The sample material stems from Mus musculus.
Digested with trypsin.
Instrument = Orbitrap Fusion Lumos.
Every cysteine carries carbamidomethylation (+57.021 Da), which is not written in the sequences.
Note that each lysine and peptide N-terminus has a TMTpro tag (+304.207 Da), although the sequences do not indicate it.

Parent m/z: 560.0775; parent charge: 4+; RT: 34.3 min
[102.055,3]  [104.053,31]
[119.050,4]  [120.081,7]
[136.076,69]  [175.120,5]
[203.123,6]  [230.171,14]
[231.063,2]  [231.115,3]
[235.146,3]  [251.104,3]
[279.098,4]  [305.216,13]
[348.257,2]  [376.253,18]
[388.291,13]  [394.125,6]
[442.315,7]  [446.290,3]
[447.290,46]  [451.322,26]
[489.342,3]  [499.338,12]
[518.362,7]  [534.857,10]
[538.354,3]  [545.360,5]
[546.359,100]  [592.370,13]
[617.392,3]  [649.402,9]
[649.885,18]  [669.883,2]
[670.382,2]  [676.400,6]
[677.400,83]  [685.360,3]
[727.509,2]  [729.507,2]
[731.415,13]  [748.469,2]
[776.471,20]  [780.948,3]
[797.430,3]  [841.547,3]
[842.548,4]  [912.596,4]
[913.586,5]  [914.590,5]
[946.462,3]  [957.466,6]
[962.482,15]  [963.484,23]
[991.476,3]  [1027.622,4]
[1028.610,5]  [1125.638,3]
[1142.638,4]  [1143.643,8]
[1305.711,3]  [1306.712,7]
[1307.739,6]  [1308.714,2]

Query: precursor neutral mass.
Computed: 2236.281 Da. Method: (m/z − 1.00728) × 4.

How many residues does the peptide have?
Residue count: 12.

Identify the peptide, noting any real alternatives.
AAVMVYDDANKK
Estimated confidence: very strong, 99%

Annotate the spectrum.
546.359 = b3 | 677.400 = b4 | 136.076 = Y immonium | 447.290 = b2 | 104.053 = M immonium | 451.322 = y1 | 776.471 = b5 | 649.885 = y6²⁺ | 376.253 = b1 | 731.415 = y7²⁺ | 305.216 = cleaved tag | 592.370 = y5²⁺ | 499.338 = y3²⁺ | 534.857 = y4²⁺ | 649.402 = a4 | 518.362 = a3 | 442.315 = y2²⁺ | 394.125 = internal YDD | 203.123 = internal VM-CO | 279.098 = internal YD | 231.115 = internal VM | 780.948 = y8²⁺ | 251.104 = internal YD-CO | 231.063 = internal DD | 348.257 = a1 | 748.469 = a5

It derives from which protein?
Protein enabled homolog (Enah, Q03173), residues 11 to 22.

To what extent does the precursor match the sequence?
Computed m/z 560.0750, giving +4.5 ppm error.